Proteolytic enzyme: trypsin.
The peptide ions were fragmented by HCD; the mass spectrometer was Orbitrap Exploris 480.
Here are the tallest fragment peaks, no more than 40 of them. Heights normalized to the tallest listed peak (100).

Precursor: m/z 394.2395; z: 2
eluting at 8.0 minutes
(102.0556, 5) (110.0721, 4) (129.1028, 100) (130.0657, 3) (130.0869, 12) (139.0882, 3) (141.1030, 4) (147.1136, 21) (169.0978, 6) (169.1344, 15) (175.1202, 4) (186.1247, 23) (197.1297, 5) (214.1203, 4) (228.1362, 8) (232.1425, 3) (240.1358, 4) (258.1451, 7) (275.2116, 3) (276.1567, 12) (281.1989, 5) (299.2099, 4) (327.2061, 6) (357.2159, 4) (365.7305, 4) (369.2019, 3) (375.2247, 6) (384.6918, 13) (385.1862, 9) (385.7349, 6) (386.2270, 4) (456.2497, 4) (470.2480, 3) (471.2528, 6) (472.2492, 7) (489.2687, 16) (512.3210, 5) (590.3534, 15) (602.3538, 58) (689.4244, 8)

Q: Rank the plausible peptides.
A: GKLNVEK 99%

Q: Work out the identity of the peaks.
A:
147.1136: y1
276.1567: y2
375.2247: y3
489.2687: y4
602.3538: y5
365.7305: y6^2
186.1247: b2
299.2099: b3
512.3210: b5
129.1028: y1-18
130.0869: y1-17
258.1451: y2-18
357.2159: y3-18
169.0978: b2-17
281.1989: b3-18
214.1203: int. NV
228.1362: int. LN
327.2061: int. LNV
456.2497: int. LNVE
102.0556: immonium E